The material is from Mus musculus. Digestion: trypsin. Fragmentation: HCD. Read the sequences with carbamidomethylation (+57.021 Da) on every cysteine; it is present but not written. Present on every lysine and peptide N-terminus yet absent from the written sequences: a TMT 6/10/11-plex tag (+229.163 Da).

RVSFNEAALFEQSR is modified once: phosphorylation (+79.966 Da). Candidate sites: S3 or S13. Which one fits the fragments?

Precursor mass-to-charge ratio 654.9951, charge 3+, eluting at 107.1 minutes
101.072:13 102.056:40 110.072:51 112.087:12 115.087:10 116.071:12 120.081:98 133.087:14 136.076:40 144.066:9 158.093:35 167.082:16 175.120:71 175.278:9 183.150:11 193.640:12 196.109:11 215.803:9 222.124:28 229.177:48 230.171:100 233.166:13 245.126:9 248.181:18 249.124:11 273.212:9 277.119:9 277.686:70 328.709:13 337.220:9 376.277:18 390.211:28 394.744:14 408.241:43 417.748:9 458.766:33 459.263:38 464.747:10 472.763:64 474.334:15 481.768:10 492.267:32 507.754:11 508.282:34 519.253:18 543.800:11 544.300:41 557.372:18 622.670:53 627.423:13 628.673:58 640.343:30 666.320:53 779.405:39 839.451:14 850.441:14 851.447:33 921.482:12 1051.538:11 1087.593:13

S3, not S13, is consistent with y3 at 390.211, y5 at 666.320 and y6 at 779.405. Modification site S3, peptide RVS[Phospho]FNEAALFEQSR.

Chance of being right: 99%
What each peak is: 175.120 (y1), 390.211 (y3), 519.253 (y4), 666.320 (y5), 779.405 (y6), 850.441 (y7), 921.482 (y8), 193.640 (b1(2+)), 158.093 (y1-NH3), 245.126 (y2-NH3), 277.686 (b3-H3PO4(2+)), 408.241 (b5-H3PO4(2+)), 472.763 (b6-H3PO4(2+)), 508.282 (b7-H3PO4(2+)), 543.800 (b8-H3PO4(2+)), 101.072 (imm Q), 102.056 (imm E), 112.087 (imm R-NH3), 120.081 (imm F), 230.171 (tag ion)